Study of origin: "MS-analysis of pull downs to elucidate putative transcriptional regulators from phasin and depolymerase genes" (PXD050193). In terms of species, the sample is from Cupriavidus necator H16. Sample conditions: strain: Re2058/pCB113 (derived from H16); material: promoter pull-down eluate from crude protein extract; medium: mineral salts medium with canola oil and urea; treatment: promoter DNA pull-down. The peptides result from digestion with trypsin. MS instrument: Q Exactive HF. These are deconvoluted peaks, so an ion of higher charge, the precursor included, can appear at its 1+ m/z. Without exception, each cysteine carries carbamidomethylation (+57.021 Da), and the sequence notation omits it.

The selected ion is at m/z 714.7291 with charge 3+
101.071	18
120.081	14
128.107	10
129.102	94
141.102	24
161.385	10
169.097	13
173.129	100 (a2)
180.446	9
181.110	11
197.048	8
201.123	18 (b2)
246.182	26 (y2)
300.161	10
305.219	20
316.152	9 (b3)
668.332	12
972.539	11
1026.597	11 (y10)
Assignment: TVDALM(ox)KLDLPAGVDVEIKV - toss-up, 60%
Measured neutral mass: 2141.165 Da